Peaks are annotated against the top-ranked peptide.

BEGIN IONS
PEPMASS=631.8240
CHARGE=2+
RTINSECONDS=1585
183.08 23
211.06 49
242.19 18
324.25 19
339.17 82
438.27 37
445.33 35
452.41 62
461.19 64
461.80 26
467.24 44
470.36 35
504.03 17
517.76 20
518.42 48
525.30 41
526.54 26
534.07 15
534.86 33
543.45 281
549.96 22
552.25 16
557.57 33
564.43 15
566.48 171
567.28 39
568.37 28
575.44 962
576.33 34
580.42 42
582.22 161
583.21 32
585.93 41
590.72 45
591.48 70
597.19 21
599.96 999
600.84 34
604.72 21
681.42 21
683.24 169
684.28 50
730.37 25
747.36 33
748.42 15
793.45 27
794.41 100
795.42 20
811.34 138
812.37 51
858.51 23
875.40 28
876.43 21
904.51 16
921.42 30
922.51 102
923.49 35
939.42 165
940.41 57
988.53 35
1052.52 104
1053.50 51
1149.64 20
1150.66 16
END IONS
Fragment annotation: [(183.08, "a2"), (211.06, "b2"), (324.25, "b3"), (438.27, "y4"), (452.41, "b4"), (470.36, "y9^2+"), (525.30, "y5"), (566.48, "y11-H2O^2+"), (575.44, "y11^2+"), (580.42, "b5"), (582.22, "y6"), (583.21, "y6 isotope"), (681.42, "b6"), (683.24, "y7"), (684.28, "y7 isotope"), (793.45, "y8-H2O"), (794.41, "y8-NH3"), (795.42, "y8-NH3 isotope"), (811.34, "y8"), (812.37, "y8 isotope"), (921.42, "y9-H2O"), (922.51, "y9-NH3"), (923.49, "y9-NH3 isotope"), (939.42, "y9"), (940.41, "y9 isotope"), (1052.52, "y10"), (1053.50, "y10 isotope"), (1149.64, "y11"), (1150.66, "y11 isotope")]
Potential peptides:
  IPIQQTGSGM(ox)SK, secure, 99%
PTMs: oxidation on M10; Calculated monoisotopic mass: 1261.6336 Da; Mass error: -0.2 ppm; Explained intensity: 55%; Bond coverage: 8 of 11; Precursor neutral mass: 1261.633 Da; Order not fixed by the main ion series: G9-K12

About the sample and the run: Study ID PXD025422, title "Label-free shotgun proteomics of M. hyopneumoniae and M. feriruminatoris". Species listed for the study: Mesomycoplasma hyopneumoniae 232 and Mycoplasma feriruminatoris. Sample details: strain: 232; material: cells; medium: Hayflick medium without glucose with 0.5% sodium pyruvate; time: 48 h growth. The digest was prepared with trypsin. Spectra were acquired by CID fragmentation; the instrument was LTQ Orbitrap Velos. Expect fragment mass errors of up to 0.5 m/z.